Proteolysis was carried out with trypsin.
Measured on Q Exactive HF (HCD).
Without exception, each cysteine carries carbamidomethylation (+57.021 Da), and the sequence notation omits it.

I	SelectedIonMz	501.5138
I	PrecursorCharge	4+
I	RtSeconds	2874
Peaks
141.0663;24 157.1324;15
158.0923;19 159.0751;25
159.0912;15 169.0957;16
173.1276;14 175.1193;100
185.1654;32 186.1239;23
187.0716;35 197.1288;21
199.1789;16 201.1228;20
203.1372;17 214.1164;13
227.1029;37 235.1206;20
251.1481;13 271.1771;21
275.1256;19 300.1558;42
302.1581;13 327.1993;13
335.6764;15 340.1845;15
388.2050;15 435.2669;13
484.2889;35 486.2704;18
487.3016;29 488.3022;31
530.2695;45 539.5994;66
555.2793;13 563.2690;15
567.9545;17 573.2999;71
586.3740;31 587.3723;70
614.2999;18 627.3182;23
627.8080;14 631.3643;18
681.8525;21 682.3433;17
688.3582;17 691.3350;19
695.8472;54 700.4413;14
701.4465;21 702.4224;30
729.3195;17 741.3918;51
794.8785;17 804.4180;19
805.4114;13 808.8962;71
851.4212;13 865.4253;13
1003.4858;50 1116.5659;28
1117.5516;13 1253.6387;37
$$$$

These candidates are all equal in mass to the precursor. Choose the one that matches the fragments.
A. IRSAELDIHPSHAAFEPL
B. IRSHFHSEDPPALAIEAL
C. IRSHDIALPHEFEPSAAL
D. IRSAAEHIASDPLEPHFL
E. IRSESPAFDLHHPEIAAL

Choose E, IRSESPAFDLHHPEIAAL.

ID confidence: secure
Ion assignments: 573.2999 (b5), 808.8962 (b14(2+)), 539.5994 (b14(3+)), 695.8472 (b12(2+)), 741.3918 (b7), 1003.4858 (b9), 1253.6387 (b11), 1116.5659 (b10), 627.3182 (b11(2+)), 235.1206 (b4-NH3(2+)), 486.2704 (b4), 203.1372 (y2), 340.1845 (internal-PEI), 335.6764 (b6(2+)), 865.4253 (b15(2+))